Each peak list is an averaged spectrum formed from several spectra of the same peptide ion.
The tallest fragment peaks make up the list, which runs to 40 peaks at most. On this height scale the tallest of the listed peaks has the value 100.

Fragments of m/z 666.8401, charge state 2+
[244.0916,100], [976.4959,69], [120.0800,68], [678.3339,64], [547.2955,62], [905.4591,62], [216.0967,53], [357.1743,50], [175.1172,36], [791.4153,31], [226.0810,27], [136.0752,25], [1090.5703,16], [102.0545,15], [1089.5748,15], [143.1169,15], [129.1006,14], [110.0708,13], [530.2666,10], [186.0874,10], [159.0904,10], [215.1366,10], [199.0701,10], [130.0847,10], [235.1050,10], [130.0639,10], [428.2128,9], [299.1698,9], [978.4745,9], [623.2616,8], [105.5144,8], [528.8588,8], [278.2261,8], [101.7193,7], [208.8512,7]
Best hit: NELANIMPGAFR - 0.99
Modified residues: none | Bond coverage: 7 of 11 | Protein: Leucine-rich repeat-containing protein 15 (Lrrc15, Q80X72) | Residues: 87-98
Assigned peaks: 175.1172 y1, 547.2955 y5, 678.3339 y6, 791.4153 y7, 905.4591 y8, 976.4959 y9, 1089.5748 y10, 244.0916 b2, 357.1743 b3, 428.2128 b4, 530.2666 y5-NH3, 226.0810 b2-H2O, 216.0967 a2, 186.0874 int AN, 299.1698 int LAN, 102.0545 immonium E, 120.0800 immonium F, 1090.5703 y10 iso1

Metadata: Sample source (organism): Mus musculus. These are HCD spectra.